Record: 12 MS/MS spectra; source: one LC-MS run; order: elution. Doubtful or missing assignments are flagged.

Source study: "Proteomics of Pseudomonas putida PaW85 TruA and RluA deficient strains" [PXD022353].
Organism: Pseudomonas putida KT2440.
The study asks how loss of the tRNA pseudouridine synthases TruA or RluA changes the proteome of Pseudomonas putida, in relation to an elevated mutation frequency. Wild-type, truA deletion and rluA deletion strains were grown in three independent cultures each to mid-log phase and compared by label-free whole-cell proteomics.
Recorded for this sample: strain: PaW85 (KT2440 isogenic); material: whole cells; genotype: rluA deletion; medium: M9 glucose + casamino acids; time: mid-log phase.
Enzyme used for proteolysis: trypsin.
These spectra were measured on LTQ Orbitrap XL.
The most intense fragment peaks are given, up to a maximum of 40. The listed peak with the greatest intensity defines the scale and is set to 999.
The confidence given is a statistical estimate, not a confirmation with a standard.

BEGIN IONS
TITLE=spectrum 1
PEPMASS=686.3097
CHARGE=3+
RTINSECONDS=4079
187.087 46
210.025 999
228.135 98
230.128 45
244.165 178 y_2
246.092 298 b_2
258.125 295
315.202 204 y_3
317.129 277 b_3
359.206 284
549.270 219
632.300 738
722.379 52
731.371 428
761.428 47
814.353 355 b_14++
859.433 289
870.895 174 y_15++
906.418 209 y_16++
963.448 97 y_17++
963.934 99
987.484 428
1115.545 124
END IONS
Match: MNALNQAHC(cam)EAC(cam)RADAPK - 90%
Chemical formula: C81H133N29O28S3
Calculated monoisotopic mass: 2055.9037 Da
Precursor neutral mass: 2055.907 Da
Stretches of unproven order: L4-A14, P17-K18

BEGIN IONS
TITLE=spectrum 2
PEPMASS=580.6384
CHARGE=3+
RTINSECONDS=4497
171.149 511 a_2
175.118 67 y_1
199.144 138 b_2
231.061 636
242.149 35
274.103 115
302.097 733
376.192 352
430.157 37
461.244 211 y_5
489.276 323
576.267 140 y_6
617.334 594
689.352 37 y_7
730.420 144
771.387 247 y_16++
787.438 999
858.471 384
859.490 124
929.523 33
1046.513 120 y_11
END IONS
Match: VVSTVAHSAAQLDSGAAR - 85%; else VVSTVAHTAAQVDSGAAR - 5%
Chemical formula: C72H122N24O26
Calculated monoisotopic mass: 1738.8962 Da
Precursor neutral mass: 1738.893 Da
Stretches of unproven order: S3-H7, S8-Q11, S14-A17
Probable second peptide in the scan: DDAAGLQISNR [z=2] - b_2 231.06, b_3 302.10, y_3 376.19, b_5 430.16, y_4 489.28, y_5 617.33, y_6 730.42, y_7 787.44, y_8 858.47

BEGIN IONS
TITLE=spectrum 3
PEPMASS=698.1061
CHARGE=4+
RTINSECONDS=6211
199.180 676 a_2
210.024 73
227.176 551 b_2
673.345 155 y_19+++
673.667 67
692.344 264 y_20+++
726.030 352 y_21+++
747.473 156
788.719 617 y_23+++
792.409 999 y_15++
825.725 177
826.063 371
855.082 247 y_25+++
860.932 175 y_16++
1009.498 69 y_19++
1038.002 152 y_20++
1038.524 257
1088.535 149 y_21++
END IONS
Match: LLAQGMTGPEAHPLSRPSQVEGEAASR - 90%
Chemical formula: C117H193N37O40S
Calculated monoisotopic mass: 2788.3926 Da
Precursor neutral mass: 2788.395 Da
Stretches of unproven order: A3-Q4, G5-M6, P9-A11, P13-R27

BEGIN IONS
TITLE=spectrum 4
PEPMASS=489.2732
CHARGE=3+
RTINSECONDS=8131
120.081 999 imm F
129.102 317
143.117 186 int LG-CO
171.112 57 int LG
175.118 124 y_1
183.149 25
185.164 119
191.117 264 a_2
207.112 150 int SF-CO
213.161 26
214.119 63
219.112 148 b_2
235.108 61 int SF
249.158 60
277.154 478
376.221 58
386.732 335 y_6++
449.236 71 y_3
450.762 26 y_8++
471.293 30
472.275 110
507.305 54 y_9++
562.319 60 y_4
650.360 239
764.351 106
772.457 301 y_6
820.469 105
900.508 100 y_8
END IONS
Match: FASFLGAPIIHHR - 99%
Chemical formula: C70H104N20O15
Calculated monoisotopic mass: 1464.7990 Da
Precursor neutral mass: 1464.798 Da
Stretches of unproven order: F1-A2, S3-F4, G6-A7, P8-I9

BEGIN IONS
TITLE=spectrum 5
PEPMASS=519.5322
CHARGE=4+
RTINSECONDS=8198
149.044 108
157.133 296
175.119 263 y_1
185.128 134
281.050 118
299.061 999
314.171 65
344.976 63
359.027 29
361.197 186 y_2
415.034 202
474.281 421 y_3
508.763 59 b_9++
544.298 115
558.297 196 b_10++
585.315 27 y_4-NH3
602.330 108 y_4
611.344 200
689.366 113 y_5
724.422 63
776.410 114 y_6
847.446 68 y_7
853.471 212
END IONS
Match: KLC(cam)SVDKANVLASSQLWR - 99%
Chemical formula: C90H151N27O27S
Calculated monoisotopic mass: 2074.0993 Da
Precursor neutral mass: 2074.100 Da
Stretches of unproven order: K1-N9

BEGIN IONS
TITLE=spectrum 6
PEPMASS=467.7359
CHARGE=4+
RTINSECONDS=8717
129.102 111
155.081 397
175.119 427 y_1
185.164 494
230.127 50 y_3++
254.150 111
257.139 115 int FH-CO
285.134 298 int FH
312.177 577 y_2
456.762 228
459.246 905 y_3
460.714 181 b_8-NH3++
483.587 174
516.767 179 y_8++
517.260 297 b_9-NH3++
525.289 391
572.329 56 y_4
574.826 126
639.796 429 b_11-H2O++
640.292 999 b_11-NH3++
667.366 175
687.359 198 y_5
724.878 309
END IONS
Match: QLDHGRETLMDIFHR - 90%
Chemical formula: C80H126N26O24S
Calculated monoisotopic mass: 1866.9159 Da
Precursor neutral mass: 1866.914 Da
Stretches of unproven order: Q1-E7, T8-M10

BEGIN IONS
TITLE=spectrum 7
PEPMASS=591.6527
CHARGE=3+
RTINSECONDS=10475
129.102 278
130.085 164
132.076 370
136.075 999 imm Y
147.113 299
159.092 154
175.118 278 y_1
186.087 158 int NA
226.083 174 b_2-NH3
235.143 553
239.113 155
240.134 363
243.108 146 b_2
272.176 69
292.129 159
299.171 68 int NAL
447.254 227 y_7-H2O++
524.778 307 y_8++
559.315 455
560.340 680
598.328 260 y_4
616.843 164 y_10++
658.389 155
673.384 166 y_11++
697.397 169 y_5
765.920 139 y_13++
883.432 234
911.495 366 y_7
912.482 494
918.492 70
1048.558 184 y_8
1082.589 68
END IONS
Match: NQNALALHDVVIFYR - 99%
Chemical formula: C81H125N23O22
Calculated monoisotopic mass: 1771.9370 Da
Precursor neutral mass: 1771.936 Da
Stretches of unproven order: N1-Q2, N3-A4, A6-L7, D9-V10, I12-Y14

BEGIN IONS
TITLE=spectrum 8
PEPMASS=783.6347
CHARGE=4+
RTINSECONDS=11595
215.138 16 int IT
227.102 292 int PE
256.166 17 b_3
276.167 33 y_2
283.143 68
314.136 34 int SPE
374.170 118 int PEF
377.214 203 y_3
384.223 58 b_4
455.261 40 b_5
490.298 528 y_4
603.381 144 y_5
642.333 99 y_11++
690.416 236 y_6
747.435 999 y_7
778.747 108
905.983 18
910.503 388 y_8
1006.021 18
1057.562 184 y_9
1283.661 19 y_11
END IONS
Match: ALAQAGLDYYNHNLDTSPEFYGSIITTR picked at isotope +1 - 90%
Chemical formula: C140H208N36O46
Calculated monoisotopic mass: 3129.5043 Da
Precursor neutral mass: 3130.510 Da (M+1 peak)
Stretches of unproven order: A1-A3, G6-S17, P18-E19, T27-R28

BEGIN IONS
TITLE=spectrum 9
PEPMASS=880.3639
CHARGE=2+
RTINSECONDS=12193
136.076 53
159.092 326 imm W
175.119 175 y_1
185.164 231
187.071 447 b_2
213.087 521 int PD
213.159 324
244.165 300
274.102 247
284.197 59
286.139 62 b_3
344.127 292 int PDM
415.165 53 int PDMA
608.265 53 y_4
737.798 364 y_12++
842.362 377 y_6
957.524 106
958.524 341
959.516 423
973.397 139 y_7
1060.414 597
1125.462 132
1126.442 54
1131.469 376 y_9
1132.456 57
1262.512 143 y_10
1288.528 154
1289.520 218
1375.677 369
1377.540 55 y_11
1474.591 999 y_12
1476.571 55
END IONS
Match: DAVPDMASMSFWC(cam)SR - 99%
Chemical formula: C74H110N20O24S3
Calculated monoisotopic mass: 1758.7164 Da
Precursor neutral mass: 1758.713 Da
Stretches of unproven order: D1-A2, A7-S8, S10-F11, W12-S14

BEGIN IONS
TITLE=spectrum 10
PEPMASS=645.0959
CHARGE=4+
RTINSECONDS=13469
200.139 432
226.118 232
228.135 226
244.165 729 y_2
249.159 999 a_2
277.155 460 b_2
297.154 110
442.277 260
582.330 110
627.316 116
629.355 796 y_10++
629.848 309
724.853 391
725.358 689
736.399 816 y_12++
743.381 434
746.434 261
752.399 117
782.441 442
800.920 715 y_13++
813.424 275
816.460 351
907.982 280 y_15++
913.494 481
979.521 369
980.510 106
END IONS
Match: LYFEPLTLEDVLEVC(cam)RVEKPK - 90%
Chemical formula: C118H189N27O35S
Calculated monoisotopic mass: 2576.3560 Da
Precursor neutral mass: 2576.354 Da
Stretches of unproven order: L1-Y2, F3-L6, T7-L8, D10-V11, L12-K19, P20-K21

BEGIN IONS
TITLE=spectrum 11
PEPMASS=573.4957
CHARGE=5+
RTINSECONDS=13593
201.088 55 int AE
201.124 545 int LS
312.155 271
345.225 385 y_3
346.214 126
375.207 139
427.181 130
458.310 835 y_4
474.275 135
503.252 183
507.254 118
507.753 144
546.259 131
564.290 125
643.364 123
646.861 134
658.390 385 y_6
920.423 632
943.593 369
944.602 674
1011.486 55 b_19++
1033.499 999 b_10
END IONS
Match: LADAHPAEDLLSLEGMDKDLAAELAVR - 60%
Precursor neutral mass: 2862.442 Da

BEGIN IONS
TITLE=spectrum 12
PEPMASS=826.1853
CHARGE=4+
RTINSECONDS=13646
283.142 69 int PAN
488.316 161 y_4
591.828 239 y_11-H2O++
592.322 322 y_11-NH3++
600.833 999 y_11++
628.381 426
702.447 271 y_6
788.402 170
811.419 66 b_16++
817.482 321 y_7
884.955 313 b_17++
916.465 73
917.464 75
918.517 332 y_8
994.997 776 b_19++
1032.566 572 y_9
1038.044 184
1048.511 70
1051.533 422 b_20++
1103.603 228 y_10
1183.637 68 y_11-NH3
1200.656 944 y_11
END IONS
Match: NALDKLEGFASLHGPAFYGLPANTDTITLVR - 90%
Chemical formula: C150H233N39O45
Calculated monoisotopic mass: 3300.7143 Da
Precursor neutral mass: 3300.712 Da
Stretches of unproven order: N1-A16, Y18-G19, T26-I27, T28-R31